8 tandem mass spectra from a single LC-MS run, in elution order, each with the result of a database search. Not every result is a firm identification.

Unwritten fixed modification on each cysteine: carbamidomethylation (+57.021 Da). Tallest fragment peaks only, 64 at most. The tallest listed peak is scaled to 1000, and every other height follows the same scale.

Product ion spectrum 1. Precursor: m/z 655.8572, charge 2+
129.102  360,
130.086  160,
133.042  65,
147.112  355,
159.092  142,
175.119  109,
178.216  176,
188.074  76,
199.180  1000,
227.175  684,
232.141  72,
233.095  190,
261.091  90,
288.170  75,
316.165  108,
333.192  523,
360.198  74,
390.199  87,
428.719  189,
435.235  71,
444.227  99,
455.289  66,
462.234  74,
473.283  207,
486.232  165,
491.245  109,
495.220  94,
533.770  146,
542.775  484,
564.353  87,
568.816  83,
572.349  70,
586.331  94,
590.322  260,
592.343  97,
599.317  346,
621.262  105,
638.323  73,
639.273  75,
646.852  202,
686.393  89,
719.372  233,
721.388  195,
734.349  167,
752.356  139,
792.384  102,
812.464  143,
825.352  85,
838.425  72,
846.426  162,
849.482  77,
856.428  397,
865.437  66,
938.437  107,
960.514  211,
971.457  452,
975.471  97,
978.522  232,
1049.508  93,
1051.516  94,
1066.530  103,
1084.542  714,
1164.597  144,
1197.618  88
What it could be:
#1 ILLDHEKEWK | high, 99%
Molecular formula: C61H95N15O17; Precursor error: -2.4 ppm; Explained intensity: 70%; Bonds covered: 9 of 9; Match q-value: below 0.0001; Precursor neutral mass: 1309.700 Da
Ion assignments: 129.10 y(1)-H2O, 130.09 y(1)-NH3, 147.11 y(1), 159.09 imm W, 199.18 a(2), 227.18 b(2), 316.17 y(2)-NH3, 333.19 y(2), 428.72 y(6)++, 444.23 y(3)-H2O, 455.29 b(4), 462.23 y(3), 486.23 y(7)++, 495.22 int. LDHE, 533.77 y(8)-H2O++, 542.78 y(8)++, 564.35 a(5), 592.34 b(5), 599.32 y(9)++, 646.85 precursor-H2O++, 719.37 y(5), 721.39 b(6), 838.43 y(6)-H2O, 849.48 b(7), 856.43 y(6), 960.51 b(8)-H2O, 971.46 y(7), 978.52 b(8), 1066.53 y(8)-H2O, 1084.54 y(8), 1164.60 b(9), 1197.62 y(9)

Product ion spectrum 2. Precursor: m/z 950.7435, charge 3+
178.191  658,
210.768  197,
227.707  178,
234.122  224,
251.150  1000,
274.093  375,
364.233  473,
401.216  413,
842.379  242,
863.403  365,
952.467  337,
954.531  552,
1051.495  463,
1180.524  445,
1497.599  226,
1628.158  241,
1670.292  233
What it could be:
#1 LHLAGPCCPSEMDTTETSGPGNHPER | low, 60%
Precursor neutral mass: 2849.209 Da
Ion assignments: 251.15 b(2), 364.23 b(3), 401.22 y(3), 863.40 y(8), 1051.50 y(10), 1180.52 y(11)

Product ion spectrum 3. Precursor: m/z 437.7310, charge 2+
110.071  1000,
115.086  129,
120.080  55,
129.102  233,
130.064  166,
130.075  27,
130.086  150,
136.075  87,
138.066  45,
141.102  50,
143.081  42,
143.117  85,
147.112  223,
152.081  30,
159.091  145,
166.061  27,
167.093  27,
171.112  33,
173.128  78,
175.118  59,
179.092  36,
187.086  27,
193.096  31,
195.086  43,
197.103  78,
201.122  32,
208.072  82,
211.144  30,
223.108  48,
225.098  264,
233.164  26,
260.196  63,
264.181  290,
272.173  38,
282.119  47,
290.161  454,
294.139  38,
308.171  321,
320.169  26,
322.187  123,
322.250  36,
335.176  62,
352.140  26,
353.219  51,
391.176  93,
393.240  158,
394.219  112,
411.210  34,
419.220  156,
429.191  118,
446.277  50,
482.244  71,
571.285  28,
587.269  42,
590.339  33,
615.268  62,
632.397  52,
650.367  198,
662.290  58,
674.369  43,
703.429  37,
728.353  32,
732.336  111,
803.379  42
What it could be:
#1 SHGFWLK | high, 99%
Molecular formula: C43H59N11O9; Precursor error: -2.6 ppm; Explained intensity: 46%; Bonds covered: 6 of 6; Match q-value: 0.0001; Precursor neutral mass: 873.447 Da
Ion assignments: 110.07 imm H, 120.08 imm F, 129.10 y(1)-H2O, 130.09 y(1)-NH3, 147.11 y(1), 159.09 imm W, 197.10 a(2), 225.10 b(2), 260.20 y(2), 282.12 b(3), 391.18 int. GFW, 394.22 y(6)++, 429.19 b(4), 446.28 y(3), 587.27 a(5), 615.27 b(5), 650.37 y(5), 728.35 b(6)
Probable co-eluting peptide: AASYFGMK (2+), giving 143.08 b(2), 335.18 y(3), 482.24 y(4), 732.34 y(6), 803.38 y(7)

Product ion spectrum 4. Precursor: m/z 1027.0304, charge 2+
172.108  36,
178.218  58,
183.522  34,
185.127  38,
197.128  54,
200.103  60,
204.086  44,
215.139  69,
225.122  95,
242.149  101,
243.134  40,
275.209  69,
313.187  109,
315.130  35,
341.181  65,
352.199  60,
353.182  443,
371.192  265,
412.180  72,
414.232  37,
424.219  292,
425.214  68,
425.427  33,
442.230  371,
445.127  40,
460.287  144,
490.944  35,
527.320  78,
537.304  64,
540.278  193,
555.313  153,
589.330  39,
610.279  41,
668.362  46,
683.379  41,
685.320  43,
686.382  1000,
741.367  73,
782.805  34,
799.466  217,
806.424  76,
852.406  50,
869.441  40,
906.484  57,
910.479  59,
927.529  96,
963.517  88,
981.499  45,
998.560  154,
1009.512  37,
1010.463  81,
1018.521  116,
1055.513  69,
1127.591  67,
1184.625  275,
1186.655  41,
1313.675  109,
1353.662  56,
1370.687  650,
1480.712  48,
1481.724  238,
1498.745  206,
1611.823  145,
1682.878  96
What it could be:
#1 ELQALQGEGEAQLPEGQKK | high, 99%
Molecular formula: C87H145N25O32; Precursor error: -1.2 ppm; Explained intensity: 86%; Bonds covered: 15 of 18; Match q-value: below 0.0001; Precursor neutral mass: 2052.046 Da
Ion assignments: 172.11 int. QA-CO, 185.13 int. AL, 200.10 int. QA, 215.14 a(2), 225.12 b(2)-H2O, 242.15 int. LQ, 243.13 b(2), 275.21 y(2), 313.19 int. LQA, 315.13 int. QGE, 353.18 b(3)-H2O, 371.19 b(3), 412.18 int. PEGQ, 414.23 a(4), 424.22 b(4)-H2O, 442.23 b(4), 460.29 y(4), 527.32 a(5), 537.30 b(5)-H2O, 540.28 int. PEGQK, 555.31 b(5), 589.33 y(5), 668.36 y(6)-H2O, 683.38 b(6), 686.38 y(6), 741.37 y(14)-NH3++, 799.47 y(7), 806.42 y(15)++, 852.41 b(8)-NH3, 869.44 b(8), 927.53 y(8), 998.56 y(9), 1018.52 precursor-NH3++, 1055.51 b(10), 1127.59 y(10), 1184.63 y(11), 1313.68 y(12), 1353.66 y(13)-NH3, 1370.69 y(13), 1481.72 y(14)-NH3, 1498.75 y(14), 1611.82 y(15), 1682.88 y(16)

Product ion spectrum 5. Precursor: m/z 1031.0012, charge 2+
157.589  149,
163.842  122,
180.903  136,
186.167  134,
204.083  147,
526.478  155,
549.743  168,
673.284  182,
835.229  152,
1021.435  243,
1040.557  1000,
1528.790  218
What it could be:
#1 SDSDKSSSQVPPILQETDK | low, 60%
Precursor neutral mass: 2059.988 Da
Ion assignments: 1021.44 b(10), 1040.56 y(9), 1528.79 y(14)

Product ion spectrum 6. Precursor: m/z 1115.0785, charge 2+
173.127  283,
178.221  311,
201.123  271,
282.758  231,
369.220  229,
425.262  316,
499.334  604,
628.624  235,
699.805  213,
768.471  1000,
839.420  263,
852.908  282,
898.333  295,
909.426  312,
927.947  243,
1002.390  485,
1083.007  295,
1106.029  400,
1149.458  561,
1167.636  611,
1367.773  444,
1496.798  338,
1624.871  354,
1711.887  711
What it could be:
#1 SLMSVSGAETVNGEVPATPVKR | fairly high, 90%
Molecular formula: C94H161N27O33S; Precursor error: -2.1 ppm; Explained intensity: 50%; Bonds covered: 8 of 21; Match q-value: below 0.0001; Precursor neutral mass: 2228.142 Da
Ion assignments: 173.13 a(2), 201.12 b(2), 499.33 y(4), 768.47 y(7), 1167.64 y(11), 1367.77 y(13), 1496.80 y(14), 1624.87 y(16), 1711.89 y(17)

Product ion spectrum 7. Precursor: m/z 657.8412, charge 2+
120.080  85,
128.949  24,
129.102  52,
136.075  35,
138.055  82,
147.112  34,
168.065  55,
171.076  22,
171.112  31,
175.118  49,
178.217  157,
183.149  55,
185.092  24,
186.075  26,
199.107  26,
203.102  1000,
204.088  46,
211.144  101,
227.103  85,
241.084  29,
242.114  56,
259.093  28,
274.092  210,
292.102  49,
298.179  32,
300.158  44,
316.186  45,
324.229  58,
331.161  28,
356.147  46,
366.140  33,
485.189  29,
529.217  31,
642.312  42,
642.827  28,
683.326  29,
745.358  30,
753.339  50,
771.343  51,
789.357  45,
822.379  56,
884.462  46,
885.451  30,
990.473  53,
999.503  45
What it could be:
#1 STAASELEPLLPS | fairly high, 90%
Molecular formula: C57H95N13O22; Precursor error: -2.7 ppm; Explained intensity: 54%; Bonds covered: 4 of 12; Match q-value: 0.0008; Precursor neutral mass: 1313.668 Da
Ion assignments: 171.08 b(2)-H2O, 183.15 int. PL-CO, 185.09 y(2)-H2O, 199.11 int. EP-CO, 203.10 y(2), 211.14 int. PL, 227.10 int. EP, 242.11 b(3)-H2O, 298.18 y(3)-H2O, 316.19 y(3), 324.23 int. PLL, 331.16 b(4), 529.22 b(6)-H2O, 642.31 b(7)-H2O, 771.34 b(8)-H2O, 789.36 b(8), 999.50 b(10)

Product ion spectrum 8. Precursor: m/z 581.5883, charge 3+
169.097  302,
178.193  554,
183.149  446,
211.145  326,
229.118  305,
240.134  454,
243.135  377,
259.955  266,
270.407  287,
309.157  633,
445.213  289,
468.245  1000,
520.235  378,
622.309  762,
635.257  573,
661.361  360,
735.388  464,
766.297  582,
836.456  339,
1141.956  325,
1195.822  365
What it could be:
#1 IEFLDEVMMDACNR | fairly high, 90%
Molecular formula: C72H115N19O25S3; Precursor error: -2.5 ppm; Explained intensity: 20%; Bonds covered: 4 of 13; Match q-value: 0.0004; Precursor neutral mass: 1741.743 Da
Ion assignments: 243.14 b(2), 520.24 y(4), 635.26 y(5), 766.30 y(6)

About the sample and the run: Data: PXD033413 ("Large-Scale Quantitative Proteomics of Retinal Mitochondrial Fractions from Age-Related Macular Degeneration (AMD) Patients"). Source organism: Homo sapiens. The peptides come from proteins digested with trypsin. Instrument: Orbitrap Fusion Lumos.